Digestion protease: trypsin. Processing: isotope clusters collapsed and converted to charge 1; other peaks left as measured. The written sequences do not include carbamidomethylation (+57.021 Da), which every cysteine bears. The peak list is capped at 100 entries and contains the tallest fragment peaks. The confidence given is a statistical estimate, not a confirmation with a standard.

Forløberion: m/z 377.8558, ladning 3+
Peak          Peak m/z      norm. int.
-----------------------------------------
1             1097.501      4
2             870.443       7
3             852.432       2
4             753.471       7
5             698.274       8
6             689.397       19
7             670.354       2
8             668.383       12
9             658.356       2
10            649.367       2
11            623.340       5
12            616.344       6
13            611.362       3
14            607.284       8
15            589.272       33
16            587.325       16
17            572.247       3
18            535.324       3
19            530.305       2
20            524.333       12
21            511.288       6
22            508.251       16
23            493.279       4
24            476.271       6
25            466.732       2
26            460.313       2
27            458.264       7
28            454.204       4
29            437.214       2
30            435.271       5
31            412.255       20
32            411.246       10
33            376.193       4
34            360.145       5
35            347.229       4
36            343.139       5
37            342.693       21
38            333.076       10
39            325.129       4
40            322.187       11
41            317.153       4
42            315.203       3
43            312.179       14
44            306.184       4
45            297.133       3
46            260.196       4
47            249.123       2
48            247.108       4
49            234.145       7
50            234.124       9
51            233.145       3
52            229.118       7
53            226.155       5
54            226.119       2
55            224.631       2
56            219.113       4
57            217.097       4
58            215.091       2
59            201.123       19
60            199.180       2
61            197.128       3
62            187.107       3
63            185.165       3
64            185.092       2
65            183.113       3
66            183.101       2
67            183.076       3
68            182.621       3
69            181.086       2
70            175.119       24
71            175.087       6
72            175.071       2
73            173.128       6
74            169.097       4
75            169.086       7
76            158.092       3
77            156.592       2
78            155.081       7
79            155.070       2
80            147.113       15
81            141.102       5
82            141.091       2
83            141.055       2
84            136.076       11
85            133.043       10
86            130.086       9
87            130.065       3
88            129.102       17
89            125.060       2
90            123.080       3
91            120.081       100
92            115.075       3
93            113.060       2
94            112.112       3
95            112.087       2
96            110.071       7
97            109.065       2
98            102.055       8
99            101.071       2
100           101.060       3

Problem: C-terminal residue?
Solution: Arginine (R).

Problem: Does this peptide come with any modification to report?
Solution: No.

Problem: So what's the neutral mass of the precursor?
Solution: 1130.546 Da. Working: subtract the proton mass 1.00728 from the m/z, then multiply by 3.

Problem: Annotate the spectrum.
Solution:
175.119 y1 +R
312.179 y2 +H
156.592 y2^2
411.246 y3 +V
524.333 y4 +L
611.362 y5 +S
306.184 y5^2
668.383 y6 +G
870.443 y8 +DS
158.092 y1-NH3
852.432 y8-H2O
234.124 a2
110.071 immonium H
112.087 immonium R-NH3
120.081 immonium F

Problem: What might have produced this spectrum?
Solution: NFDSGSLVHR
Probability: 0.99

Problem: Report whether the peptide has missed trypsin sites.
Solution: Zero.

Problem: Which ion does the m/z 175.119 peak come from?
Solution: Peak m/z 175.119 -> y1: the last residue (R), charge 1+.

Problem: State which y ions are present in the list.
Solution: y1, y2, y3, y4, y5, y6 and y8.